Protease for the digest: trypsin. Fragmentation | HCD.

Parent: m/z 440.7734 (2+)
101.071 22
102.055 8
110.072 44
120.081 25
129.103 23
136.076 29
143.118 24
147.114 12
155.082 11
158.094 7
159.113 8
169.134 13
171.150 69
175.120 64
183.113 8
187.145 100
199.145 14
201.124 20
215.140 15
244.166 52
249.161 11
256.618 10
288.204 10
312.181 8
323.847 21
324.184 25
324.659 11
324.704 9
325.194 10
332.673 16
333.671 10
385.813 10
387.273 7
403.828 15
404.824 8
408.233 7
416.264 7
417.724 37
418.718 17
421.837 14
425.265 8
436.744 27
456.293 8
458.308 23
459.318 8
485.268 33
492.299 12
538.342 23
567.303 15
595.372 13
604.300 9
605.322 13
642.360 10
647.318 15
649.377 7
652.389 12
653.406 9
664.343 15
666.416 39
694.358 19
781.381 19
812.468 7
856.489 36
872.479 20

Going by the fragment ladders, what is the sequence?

The neutral mass calculated from the precursor m/z 440.7734 and charge 2+ is 879.532 Da.

Reading the y ions from the C-terminus, with water plus a proton (19.018) as the start:
y1 175.120: +156.102 = R
y2 312.181: +137.061 = H
y3 425.265: +113.084 = L/I
y4 538.342: +113.077 = L/I
y5 666.416: +128.074 = Q
Beyond the last y ion, up to the whole peptide (MH+): 214.12 = maybe L/I + T; order not shown

b series | from N-terminus | start H+ (1.007):
b2 215.140: +214.133 = maybe L/I + T; order not shown
b4 456.293: +241.153 = maybe L/I + Q; order not shown
From the final b ion to the full peptide (MH+, water subtracted): 406.24 = a gap, not read here

What the steps support is [214.133 Da]QLLHR; they leave the rest open. Each L may be isoleucine.

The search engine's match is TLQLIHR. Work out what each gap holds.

The gap of 214.133 is TL, calculated 214.132.
The whole peptide comes to 879.529 Da, against 879.532 measured.

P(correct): 98%
Annotation: 175.120 y1, 312.181 y2, 425.265 y3, 538.342 y4, 666.416 y5, 215.140 b2, 456.293 b4, 158.094 y1-NH3, 408.233 y3-NH3, 649.377 y5-NH3, 325.194 y5-NH3^2, 187.145 a2, 492.299 int. QLIH, 101.071 imm. Q, 110.072 imm. H